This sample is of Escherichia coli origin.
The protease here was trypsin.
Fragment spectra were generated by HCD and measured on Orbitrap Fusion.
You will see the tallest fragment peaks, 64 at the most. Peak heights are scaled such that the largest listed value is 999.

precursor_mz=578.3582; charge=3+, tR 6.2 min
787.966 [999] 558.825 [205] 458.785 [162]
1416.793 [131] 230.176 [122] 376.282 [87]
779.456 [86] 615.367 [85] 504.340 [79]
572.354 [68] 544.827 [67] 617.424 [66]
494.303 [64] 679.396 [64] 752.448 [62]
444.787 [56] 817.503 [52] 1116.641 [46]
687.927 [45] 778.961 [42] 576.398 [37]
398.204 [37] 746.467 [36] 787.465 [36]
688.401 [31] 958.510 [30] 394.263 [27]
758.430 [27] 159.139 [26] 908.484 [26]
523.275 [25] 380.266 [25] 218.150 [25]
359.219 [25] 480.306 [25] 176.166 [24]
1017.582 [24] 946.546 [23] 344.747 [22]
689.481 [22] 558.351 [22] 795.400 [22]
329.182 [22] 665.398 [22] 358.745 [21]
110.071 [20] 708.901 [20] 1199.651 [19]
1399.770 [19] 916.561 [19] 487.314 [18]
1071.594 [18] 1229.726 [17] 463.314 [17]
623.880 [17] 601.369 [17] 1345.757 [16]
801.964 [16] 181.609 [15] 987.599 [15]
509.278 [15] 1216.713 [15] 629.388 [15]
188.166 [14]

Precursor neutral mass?
M = (m/z − 1.00728) × 3 = 1732.053 Da.

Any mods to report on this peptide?
Yes, modified as follows: a TMT 6/10/11-plex tag on the N-terminus, a TMT 6/10/11-plex tag on K2 and a TMT 6/10/11-plex tag on K9.

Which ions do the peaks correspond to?
y1 376.282, y2 504.340, y3 617.424, y4 746.467, y5 817.503, y6 946.546, y7 1017.582, y8^2 687.927, b1 359.219, b2^2 358.745, b3^2 394.263, b4 916.561, b4^2 458.785, b5 987.599, b5^2 494.303, b6 1116.641, b6^2 558.825, b7 1229.726, b7^2 615.367, b8^2 679.396, y2-NH3 487.314, prec-H2O^3 572.354, internal K(tmt)AE 558.351, internal K(tmt)AEA 629.388

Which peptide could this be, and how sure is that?
(tmt)-EK(tmt)AEAELQK(tmt)
Estimated confidence: almost certain, 99%
Likely also present: (tmt)-AHGGENIHIISK(tmt), charge 3, m/z 578.68; its peaks: y2 463.314, y3 576.398, y4 689.481, b6 795.400, b7 908.484